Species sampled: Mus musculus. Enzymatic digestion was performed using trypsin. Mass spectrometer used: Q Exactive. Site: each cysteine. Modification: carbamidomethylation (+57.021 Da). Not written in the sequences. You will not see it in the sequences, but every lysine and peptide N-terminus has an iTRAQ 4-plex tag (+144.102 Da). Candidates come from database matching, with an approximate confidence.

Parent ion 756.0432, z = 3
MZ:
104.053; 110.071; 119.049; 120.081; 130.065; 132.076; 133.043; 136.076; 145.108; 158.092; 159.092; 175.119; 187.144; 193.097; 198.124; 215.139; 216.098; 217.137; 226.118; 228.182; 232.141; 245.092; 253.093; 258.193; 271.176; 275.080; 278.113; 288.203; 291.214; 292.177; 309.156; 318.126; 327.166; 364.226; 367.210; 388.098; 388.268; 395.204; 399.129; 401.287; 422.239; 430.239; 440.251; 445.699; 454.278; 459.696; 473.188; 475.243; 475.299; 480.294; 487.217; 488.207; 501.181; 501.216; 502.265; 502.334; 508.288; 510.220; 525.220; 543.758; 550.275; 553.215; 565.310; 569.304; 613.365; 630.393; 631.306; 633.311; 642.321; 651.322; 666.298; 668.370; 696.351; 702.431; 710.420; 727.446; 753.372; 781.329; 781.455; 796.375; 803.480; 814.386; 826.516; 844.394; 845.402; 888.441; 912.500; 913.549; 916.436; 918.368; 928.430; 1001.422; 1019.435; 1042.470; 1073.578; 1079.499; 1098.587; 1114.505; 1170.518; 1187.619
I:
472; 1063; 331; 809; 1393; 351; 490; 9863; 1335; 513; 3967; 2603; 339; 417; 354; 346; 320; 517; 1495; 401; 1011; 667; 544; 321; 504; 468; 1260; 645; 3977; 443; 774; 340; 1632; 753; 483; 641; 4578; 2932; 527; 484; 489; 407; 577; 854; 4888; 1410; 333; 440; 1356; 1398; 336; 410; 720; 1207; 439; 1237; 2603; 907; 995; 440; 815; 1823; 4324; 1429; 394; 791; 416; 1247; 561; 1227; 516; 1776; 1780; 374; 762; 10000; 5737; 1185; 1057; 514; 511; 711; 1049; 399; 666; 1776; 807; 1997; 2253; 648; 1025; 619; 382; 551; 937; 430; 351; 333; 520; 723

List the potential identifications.
SYIGMGYYNCSVPQTILR
Assignment confidence: 0.99

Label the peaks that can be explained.
175.119 y1 +R | 288.203 y2 +L | 401.287 y3 +I | 502.334 y4 +T | 630.393 y5 +Q | 727.446 y6 +P | 364.226 y6^2+ | 826.516 y7 +V | 913.549 y8 +S | 1073.578 y9 +C | 1187.619 y10 +N | 232.141 b1 +S | 395.204 b2 +Y | 508.288 b3 +I | 565.310 b4 +G | 696.351 b5 +M | 753.372 b6 +G | 916.436 b7 +Y | 1079.499 b8 +Y | 158.092 y1-NH3 | 271.176 y2-NH3 | 613.365 y5-NH3 | 710.420 y6-NH3 | 367.210 a2 | 480.294 a3 | 888.441 a7 | 187.144 internal TI-CO | 198.124 internal PQ-CO | 215.139 internal TI | 226.118 internal PQ | 275.080 internal NC | 278.113 internal YN | 309.156 internal PQT-H2O | 327.166 internal PQT | 440.251 internal PQTI | 104.053 M immonium | 133.043 C(cam) immonium | 136.076 Y immonium | 145.108 tag ion

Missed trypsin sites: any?
Zero missed sites.

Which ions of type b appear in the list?
b1, b2, b3, b4, b5, b6, b7 and b8.